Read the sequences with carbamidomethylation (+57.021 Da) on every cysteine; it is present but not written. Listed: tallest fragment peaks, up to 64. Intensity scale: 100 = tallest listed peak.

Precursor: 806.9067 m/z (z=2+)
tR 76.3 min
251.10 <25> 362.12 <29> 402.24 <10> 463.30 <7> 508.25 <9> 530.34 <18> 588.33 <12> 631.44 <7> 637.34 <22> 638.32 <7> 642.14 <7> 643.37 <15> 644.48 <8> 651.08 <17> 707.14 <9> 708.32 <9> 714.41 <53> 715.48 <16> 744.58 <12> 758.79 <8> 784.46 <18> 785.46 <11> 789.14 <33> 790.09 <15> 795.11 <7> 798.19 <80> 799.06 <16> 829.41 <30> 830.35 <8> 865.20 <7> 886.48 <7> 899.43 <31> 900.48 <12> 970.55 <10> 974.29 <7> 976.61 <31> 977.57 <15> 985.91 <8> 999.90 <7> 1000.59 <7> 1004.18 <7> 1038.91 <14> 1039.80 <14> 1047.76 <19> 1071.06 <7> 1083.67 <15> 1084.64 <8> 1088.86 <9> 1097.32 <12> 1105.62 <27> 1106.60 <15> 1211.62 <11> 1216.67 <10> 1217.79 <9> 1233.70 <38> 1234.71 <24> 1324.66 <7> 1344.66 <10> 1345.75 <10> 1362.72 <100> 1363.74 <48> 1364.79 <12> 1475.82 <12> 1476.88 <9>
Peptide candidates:
1. HLEQEFDALQINR (confidence 0.99)
Chemical formula: C70H109N21O23 | Explained intensity: 71% | Bonds covered: 11 of 12 | From protein: ATP-dependent helicase/deoxyribonuclease subunit B (addB, A6QFH7) | Organism: Staphylococcus aureus | Measured neutral mass: 1611.799 Da
Fragment annotation: 402.24 = y3, 530.34 = y4, 643.37 = y5, 714.41 = y6, 829.41 = y7, 976.61 = y8, 1105.62 = y9, 1233.70 = y10, 1362.72 = y11, 1475.82 = y12, 251.10 = b2, 508.25 = b4, 637.34 = b5, 784.46 = b6, 899.43 = b7, 970.55 = b8, 1083.67 = b9, 1211.62 = b10, 1324.66 = b11, 1216.67 = y10-NH3, 1344.66 = y11-H2O, 798.19 = parent-H2O++, 638.32 = b5 M+1, 644.48 = y5 M+1, 715.48 = y6 M+1, 785.46 = b6 M+1, 830.35 = y7 M+1, 900.48 = b7 M+1, 977.57 = y8 M+1, 1084.64 = b9 M+1, 1106.60 = y9 M+1, 1217.79 = y10-NH3 M+1, 1234.71 = y10 M+1, 1345.75 = y11-H2O M+1, 1363.74 = y11 M+1, 1476.88 = y12 M+1

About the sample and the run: The sample derives from Staphylococcus aureus subsp. aureus str. Newman. Sample details: strain: Newman; material: cells; medium: chemically defined medium without methionine; treatment: methionine addition after methionine deprivation; dose: 10 mM methionine; time: 240 min after methionine addition; method: Orbitrap Elite, label-free. The sample was digested using trypsin. Note that fragmentation was by CID. The fragment scans are low resolution (about ±0.5 m/z).